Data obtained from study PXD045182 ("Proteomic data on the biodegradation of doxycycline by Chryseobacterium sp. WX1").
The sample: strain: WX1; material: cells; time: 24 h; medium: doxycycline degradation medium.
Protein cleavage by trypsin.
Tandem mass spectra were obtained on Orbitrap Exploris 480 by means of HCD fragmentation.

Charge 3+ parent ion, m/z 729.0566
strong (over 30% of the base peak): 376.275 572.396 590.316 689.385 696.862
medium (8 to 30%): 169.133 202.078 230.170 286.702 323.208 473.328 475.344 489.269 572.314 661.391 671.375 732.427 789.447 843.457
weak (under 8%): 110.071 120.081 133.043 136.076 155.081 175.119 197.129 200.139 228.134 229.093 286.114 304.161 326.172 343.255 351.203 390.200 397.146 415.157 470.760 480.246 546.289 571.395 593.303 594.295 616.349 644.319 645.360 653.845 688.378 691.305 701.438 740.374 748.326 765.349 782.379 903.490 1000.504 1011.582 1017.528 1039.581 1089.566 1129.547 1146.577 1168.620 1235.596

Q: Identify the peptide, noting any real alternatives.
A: [+229.1629]-C[+57.0215]VTVPGPVENNGC[+57.0215]PVK[+229.1629]
Match probability: 0.99

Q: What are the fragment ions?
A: 376.28 (y1); 475.34 (y2); 572.40 (y3); 286.70 (y3(2+)); 732.43 (y4); 789.45 (y5); 903.49 (y6); 1017.53 (y7); 1146.58 (y8); 390.20 (b1); 489.27 (b2); 590.32 (b3); 689.39 (b4); 843.46 (b6); 1039.58 (b8); 1168.62 (b9); 1000.50 (y7-NH3); 1129.55 (y8-NH3); 740.37 (y12-NH3(2+)); 671.38 (b4-H2O); 661.39 (a4); 1011.58 (a8); 155.08 (internal-PG); 169.13 (internal-VP-CO); 197.13 (internal-VP); 229.09 (internal-NN); 286.11 (internal-NNG); 326.17 (internal-PVE); 351.20 (internal-VPGP); 415.16 (internal-ENNG); 480.25 (internal-PGPVE); 133.04 (imm. C(cam)); 230.17 (intact tag)